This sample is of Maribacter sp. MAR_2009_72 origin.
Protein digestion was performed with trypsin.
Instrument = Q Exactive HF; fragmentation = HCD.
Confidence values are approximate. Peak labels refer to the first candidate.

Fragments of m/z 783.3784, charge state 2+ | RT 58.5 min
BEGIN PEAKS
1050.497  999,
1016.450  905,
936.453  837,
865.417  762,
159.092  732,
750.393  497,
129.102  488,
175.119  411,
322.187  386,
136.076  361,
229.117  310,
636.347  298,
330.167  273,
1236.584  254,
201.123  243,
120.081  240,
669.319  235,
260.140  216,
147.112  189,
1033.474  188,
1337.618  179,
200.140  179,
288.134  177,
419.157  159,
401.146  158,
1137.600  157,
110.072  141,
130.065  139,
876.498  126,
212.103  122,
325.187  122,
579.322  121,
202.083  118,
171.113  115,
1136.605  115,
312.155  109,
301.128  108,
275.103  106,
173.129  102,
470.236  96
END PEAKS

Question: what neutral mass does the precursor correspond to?
A neutral mass of 1564.742 Da follows from (m/z − 1.00728) × 2.

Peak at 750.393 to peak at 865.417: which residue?
Subtraction gives 115.024, which matches the residue mass of aspartate (D) (115.027).

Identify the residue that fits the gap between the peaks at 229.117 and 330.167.
Between the peaks lies a gap of 101.050, matching threonine (T), for which the residue mass is 101.048.

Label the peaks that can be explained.
y1 +R = 175.119 | y2 +F = 322.187 | y5 +GSL = 579.322 | y6 +G = 636.347 | y7 +N = 750.393 | y8 +D = 865.417 | y9 +A = 936.453 | y10 +N = 1050.497 | y11 +W = 1236.584 | y12 +T = 1337.618 | y12²⁺ = 669.319 | b2 +ID = 229.117 | b3 +T = 330.167 | y10-NH3 = 1033.474 | b3-H2O = 312.155 | a2 = 201.123 | internal-GGS = 202.083 | internal-TW-CO = 260.140 | internal-TW = 288.134 | internal-WN = 301.128 | imm F = 120.081 | imm W = 159.092

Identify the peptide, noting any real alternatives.
IDTWNADNGGSLFR
Chance of being right: 0.90

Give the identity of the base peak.
m/z: 1050.497 | Ion: y10 | Description: the last 10 residues (NADNGGSLFR), charge 1+

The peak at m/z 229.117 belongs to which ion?
m/z: 229.117 | Ion: b2 | Description: the first 2 residues (ID), charge 1+

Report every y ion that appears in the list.
y1, y2, y5, y6, y7, y8, y9, y10, y11 and y12.

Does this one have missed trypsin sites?
Missed sites: 0.